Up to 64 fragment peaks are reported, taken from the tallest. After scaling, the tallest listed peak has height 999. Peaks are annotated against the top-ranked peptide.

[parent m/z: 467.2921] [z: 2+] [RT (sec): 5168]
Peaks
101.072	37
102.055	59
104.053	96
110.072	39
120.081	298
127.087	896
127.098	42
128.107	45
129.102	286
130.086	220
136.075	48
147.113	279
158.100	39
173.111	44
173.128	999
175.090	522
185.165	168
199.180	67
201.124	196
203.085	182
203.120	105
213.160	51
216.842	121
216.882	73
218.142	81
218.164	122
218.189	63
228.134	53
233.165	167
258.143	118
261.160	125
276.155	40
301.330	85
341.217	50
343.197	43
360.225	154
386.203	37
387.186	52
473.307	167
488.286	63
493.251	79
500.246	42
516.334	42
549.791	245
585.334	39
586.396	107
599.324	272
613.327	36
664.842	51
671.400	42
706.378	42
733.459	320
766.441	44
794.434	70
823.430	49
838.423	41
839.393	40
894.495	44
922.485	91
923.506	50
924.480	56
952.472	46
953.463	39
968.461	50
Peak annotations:
y1 +K: 147.113
y3 +NV: 360.225
y4 +I: 473.307
y5 +L: 586.396
y6 +F: 733.459
b2 +SI: 201.124
y1-18: 129.102
y1-17: 130.086
y3-17: 343.197
a2: 173.128
int(LIN): 341.217
int(FLIN): 488.286
imm F: 120.081
Best candidate: SIFLINVK 0.99
Chemical formula: C45H76N10O11 | Error: +0.2 ppm | Matched intensity: 38% | Cleavages seen: 5 of 7 | Source protein: Kinesin-1 heavy chain (Kif5b, Q61768) | Protein positions: 206-213 | Peptide ends: one end was not made by the enzyme | Order taken from the database: S1-I2, N6-V7

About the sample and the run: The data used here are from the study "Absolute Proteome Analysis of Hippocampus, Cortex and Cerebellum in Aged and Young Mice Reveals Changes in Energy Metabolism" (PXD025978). The sample was prepared from Mus musculus. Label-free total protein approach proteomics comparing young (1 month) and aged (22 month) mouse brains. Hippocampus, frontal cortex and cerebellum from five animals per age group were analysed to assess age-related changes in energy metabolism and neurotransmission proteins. Protease for the digest: trypsin. Setup: Q Exactive HF, HCD.